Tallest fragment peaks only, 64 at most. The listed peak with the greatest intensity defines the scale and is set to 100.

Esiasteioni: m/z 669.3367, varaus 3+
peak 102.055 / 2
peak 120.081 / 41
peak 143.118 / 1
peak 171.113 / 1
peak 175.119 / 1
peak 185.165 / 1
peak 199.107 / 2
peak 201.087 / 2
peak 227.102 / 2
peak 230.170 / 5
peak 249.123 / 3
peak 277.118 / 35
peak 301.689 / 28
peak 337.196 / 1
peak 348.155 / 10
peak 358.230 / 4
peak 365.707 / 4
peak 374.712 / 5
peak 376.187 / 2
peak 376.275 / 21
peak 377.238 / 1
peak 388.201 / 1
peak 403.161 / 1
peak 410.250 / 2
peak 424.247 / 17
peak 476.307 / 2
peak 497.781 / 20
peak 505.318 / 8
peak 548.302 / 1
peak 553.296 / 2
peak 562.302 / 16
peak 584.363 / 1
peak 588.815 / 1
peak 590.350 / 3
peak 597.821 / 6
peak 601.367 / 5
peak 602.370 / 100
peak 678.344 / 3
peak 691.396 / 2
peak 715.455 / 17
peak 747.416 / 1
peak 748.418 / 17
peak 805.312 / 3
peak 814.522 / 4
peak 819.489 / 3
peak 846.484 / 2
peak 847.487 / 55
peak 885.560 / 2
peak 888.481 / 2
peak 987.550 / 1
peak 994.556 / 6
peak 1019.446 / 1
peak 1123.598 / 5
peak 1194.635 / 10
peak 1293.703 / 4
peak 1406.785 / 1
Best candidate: [TMT6plex]-WFDPLVITPC[Carbamidomethyl]DEER
Confidence: 0.90
PTMs: a TMT 6/10/11-plex tag on the N-terminus and carbamidomethylation on C10
Monoisotopic mass: 2004.9818 Da
Intensity explained: 12%
Bonds covered: 5 of 13
Peaks accounted for: Imm-E (102.055); Imm-F (120.081); y1+ (175.119); cleaved tag (230.170); y6++ (403.161); b3+ (678.344); y6+ (805.312); b5+ (888.481); b6+ (987.550); y8+ (1019.446)
Apparently also in the isolation window: [TMT6plex]-FVNTGVFEAVLPEK[TMT6plex] (3+, m/z 670.06): y1+ (376.275); b2+ (476.307); y2+ (505.318); b3+ (590.350); y3+ (602.370); b4+ (691.396); y4+ (715.455); b5+ (748.418); y5+ (814.522); b6+ (847.487); y6+ (885.560); b7+ (994.556); b8+ (1123.598); b9+ (1194.635); b10+ (1293.703); b11+ (1406.785)

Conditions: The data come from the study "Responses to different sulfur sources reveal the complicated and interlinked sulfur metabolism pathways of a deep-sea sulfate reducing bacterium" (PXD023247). Species of origin: Oceanidesulfovibrio marinus. The sample: run type: fraction series; strain: CS1; material: cells. The peptides come from proteins digested with trypsin. Fragmentation: HCD; instrument: Q Exactive Plus.